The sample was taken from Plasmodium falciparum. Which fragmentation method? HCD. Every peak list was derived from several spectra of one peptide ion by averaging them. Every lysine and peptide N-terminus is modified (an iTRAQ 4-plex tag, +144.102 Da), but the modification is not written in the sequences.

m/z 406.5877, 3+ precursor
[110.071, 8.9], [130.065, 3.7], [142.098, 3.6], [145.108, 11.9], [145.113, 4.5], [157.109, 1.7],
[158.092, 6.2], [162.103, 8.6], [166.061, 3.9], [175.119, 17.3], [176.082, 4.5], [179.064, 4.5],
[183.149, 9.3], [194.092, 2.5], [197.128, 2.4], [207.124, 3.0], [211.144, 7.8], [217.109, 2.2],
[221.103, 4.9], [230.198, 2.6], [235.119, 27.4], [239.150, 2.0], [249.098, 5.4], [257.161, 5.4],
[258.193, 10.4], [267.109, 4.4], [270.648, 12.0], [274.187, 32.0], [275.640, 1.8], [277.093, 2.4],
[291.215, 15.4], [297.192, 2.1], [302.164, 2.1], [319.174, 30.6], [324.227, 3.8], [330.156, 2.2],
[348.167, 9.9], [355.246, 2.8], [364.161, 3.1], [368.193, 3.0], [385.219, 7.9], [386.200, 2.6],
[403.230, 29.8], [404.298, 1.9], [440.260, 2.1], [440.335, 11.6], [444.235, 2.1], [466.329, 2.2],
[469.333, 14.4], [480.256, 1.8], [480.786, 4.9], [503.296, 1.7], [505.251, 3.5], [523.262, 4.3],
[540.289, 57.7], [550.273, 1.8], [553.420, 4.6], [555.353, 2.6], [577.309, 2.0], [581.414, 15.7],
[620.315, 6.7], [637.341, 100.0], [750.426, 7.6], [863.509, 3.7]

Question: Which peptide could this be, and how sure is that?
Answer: LPLLPHEVR, 0.99

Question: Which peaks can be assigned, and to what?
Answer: Imm-H 110.071, cleaved tag 145.108, y1-H2O 157.109, y1-NH3 158.092, y1 175.119, internal PL-CO 183.149, internal PH-CO 207.124, internal PL 211.144, a1 230.198, internal PH 235.119, internal HE-H2O 249.098, y2-NH3 257.161, b1 258.193, internal HE 267.109, y4++ 270.648, y2 274.187, y5++ 319.174, internal PLL 324.227, b2 355.246, internal PHE 364.161, y3-H2O 385.219, y3-NH3 386.200, y3 403.230, a3 440.335, y8++ 480.786, y4-NH3 523.262, y4 540.289, a4 553.420, b4 581.414, y5-NH3 620.315, y5 637.341, y6 750.426, y7 863.509

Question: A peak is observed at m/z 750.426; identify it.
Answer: m/z 750.426: y6, the last 6 residues (LPHEVR), charge 1+.